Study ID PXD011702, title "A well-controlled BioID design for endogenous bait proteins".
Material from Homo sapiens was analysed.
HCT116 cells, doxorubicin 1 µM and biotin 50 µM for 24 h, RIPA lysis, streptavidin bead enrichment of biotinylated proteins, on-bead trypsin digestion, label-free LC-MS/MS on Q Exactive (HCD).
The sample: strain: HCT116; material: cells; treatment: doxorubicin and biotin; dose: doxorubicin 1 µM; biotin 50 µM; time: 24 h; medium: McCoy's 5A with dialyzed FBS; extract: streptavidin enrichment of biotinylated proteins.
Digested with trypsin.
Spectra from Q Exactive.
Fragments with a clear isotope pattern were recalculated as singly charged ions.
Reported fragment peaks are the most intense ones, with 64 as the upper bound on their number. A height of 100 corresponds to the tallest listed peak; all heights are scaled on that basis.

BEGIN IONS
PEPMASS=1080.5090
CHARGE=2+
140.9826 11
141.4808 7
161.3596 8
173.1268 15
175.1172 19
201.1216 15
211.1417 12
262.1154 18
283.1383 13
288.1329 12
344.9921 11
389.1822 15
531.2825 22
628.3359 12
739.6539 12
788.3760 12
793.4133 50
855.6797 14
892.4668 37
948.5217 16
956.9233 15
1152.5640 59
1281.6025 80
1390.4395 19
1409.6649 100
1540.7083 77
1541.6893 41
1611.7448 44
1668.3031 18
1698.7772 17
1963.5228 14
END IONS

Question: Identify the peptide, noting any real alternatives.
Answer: SIFNSAMQEMEVYVENIR
Confidence: 99%

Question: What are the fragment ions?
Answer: 173.1268 is a2, 175.1172 is y1, 201.1216 is b2, 262.1154 is internal FN, 531.2825 is y4, 793.4133 is y6, 1152.5640 is y9, 1281.6025 is y10, 1409.6649 is y11, 1540.7083 is y12, 1611.7448 is y13, 1698.7772 is y14

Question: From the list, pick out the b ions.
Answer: b2.

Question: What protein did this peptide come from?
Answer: MYND-type zinc finger-containing chromatin reader ZMYND8 (ZMYND8, Q9ULU4), residues 337 to 354.

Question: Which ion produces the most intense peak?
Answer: The identity of the m/z 1409.6649 peak is y11: the last 11 residues (QEMEVYVENIR), charge 1+.

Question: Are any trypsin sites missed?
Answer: No.